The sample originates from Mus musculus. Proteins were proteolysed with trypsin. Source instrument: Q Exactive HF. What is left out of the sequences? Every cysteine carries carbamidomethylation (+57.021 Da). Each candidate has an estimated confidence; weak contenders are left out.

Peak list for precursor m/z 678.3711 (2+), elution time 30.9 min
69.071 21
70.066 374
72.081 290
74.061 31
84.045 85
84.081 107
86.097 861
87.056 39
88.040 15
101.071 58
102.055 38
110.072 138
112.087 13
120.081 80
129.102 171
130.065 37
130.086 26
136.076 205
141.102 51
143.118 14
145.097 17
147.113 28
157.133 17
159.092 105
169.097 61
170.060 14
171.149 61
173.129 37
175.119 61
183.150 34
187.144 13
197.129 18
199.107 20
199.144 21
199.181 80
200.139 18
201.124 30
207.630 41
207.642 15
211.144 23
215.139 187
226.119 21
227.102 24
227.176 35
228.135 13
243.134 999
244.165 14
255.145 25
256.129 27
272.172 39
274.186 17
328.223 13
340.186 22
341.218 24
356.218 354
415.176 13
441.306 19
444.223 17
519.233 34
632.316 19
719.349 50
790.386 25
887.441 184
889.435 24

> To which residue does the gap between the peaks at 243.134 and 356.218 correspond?
A residue mass of 113.084, that of leucine or isoleucine (L/I), matches the observed gap of 113.084.

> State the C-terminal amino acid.
Residue: arginine (R).

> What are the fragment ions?
y1 = 175.119, y2 = 272.172, y4 = 519.233, y5 = 632.316, y6 = 719.349, y7 = 790.386, y8 = 887.441, y8++ = 444.223, b2 = 243.134, b3 = 356.218, y2-NH3 = 255.145, y3-NH3 = 415.176, a2 = 215.139, a3 = 328.223, internal PA-CO = 141.102, internal PA = 169.097, internal SL-CO = 173.129, internal IP-CO = 183.150, internal II-CO = 199.181, internal SL = 201.124, internal IP = 211.144, internal II = 227.176, internal PAS = 256.129, immonium P = 70.066, immonium E-H2O = 84.045, immonium L/I = 86.097, immonium E = 102.055, immonium R-NH3 = 112.087

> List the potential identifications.
* LEIIPASLSCPR	0.99

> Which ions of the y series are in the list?
y1, y2, y4, y5, y6, y7 and y8.